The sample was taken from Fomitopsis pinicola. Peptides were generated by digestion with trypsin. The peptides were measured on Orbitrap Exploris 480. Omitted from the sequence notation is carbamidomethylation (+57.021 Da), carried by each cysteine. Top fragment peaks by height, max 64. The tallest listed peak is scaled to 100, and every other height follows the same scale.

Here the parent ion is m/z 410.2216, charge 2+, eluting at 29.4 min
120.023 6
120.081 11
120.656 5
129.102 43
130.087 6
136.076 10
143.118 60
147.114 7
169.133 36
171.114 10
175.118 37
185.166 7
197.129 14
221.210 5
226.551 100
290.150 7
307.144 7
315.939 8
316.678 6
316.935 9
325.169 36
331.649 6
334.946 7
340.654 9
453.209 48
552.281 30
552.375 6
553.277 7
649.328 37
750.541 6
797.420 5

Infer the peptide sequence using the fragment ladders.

For precursor m/z 410.2216 and charge 2+: neutral mass 818.429 Da.

For the y series, read from the C-terminus and start from water plus a proton (19.018):
y1 175.118: +156.100 = R
y2 290.150: +115.032 = D
y3 453.209: +163.059 = Y
y4 552.281: +99.072 = V
y5 649.328: +97.047 = P
Taking the last y ion from MH+ leaves 170.11 = a gap that fits A + V, or G + L/I (order open)

These singly charged ions give only part of the sequence: [170.11]PVYDR.

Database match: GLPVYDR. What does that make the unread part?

GL weighs 170.106, for the gap of 170.11.
The peptide's calculated mass is 818.429 Da.

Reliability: 0.99
Explained peaks: 136.076 is immonium Y, 143.118 is a2, 169.133 is internal PV-CO, 171.114 is b2, 175.118 is y1, 197.129 is internal PV, 290.150 is y2, 325.169 is y5²⁺, 453.209 is y3, 552.281 is y4, 649.328 is y5